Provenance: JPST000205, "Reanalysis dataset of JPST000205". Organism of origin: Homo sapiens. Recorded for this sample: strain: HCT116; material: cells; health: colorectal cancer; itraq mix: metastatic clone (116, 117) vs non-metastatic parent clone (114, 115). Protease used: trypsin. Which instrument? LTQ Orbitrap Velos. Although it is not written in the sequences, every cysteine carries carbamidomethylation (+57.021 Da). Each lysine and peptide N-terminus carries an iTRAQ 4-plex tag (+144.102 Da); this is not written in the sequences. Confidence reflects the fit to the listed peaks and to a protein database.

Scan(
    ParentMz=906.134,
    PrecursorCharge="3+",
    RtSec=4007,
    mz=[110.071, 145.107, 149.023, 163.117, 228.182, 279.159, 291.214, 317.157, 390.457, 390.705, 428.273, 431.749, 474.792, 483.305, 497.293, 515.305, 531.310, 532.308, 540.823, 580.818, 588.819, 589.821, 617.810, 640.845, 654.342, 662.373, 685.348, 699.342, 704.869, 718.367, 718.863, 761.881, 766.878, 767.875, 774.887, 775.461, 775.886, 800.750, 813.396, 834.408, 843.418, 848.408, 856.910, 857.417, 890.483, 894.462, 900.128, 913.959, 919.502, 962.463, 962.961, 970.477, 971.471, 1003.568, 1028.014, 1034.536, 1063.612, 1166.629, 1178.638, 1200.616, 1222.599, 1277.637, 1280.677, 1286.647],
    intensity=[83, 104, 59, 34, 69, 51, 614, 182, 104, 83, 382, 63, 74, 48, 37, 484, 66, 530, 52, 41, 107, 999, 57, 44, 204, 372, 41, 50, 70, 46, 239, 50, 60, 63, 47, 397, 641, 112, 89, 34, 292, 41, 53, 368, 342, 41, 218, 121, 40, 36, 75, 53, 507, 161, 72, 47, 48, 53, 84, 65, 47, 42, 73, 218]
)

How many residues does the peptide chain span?
The peptide is 18 residues long.

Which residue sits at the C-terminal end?
That is lysine (K).

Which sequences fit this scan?
GDSKKDDEENYLDLFSHK (99%)

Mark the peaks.
y1 = 291.214, y2 = 428.273, y3 = 515.305, y4 = 662.373, y5 = 775.461, y6 = 890.483, y7 = 1003.568, y8 = 1166.629, y9 = 1280.677, y9(2+) = 640.845, y16(2+) = 1200.616, y16(3+) = 800.750, b2 = 317.157, b5(2+) = 474.792, b6 = 1063.612, b6(2+) = 532.308, b7 = 1178.638, b7(2+) = 589.821, b8(2+) = 654.342, b9(2+) = 718.863, b10(2+) = 775.886, b11(2+) = 857.417, b12(2+) = 913.959, b13(2+) = 971.471, b14(2+) = 1028.014, y3-H2O = 497.293, b7-H2O(2+) = 580.818, b10-H2O(2+) = 766.878, b11-H2O(2+) = 848.408, b13-H2O(2+) = 962.463, b13-NH3(2+) = 962.961, prec-H2O(3+) = 900.128, imm H = 110.071, tag ion = 145.107